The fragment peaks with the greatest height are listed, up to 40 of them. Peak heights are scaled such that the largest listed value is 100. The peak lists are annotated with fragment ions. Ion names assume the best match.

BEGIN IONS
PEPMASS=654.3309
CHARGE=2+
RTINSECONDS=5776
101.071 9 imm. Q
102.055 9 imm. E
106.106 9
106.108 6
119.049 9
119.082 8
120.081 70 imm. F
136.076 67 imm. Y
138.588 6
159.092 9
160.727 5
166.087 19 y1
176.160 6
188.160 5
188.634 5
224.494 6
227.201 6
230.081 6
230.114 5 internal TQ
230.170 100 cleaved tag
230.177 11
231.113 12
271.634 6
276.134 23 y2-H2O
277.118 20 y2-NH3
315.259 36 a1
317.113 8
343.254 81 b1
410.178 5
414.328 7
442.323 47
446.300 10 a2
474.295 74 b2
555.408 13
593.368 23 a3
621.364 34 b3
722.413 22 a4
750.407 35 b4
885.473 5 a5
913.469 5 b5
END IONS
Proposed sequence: (tmt)-IMFEYTQF
How sure: very strong, 99%
Modified residues: a TMT 6/10/11-plex tag on the N-terminus
Molecular formula: C60[13C]4H91N10[15N]O16S
Precursor mass error: +0.1 ppm
Explained intensity: 77%
Cleavages seen: 6 of 7
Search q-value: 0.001
Protein match: CDC45L (Cdc45, O96989)
Protein positions: 200-207
Species: Drosophila melanogaster
Precursor neutral mass: 1306.647 Da
Cleavage: one end was not made by the enzyme

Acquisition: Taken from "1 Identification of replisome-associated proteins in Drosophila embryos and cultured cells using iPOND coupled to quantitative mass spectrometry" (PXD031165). Organism of origin: Drosophila melanogaster. Sample details: material: whole embryos; time: 3-5 h after egg laying (post-MZT); extract: iPOND streptavidin pull-down of EdU-labelled nascent chromatin; multiplexed conditions: EdU pulse and thymidine chase replicates. The digest was prepared with trypsin. The method of fragmentation was HCD.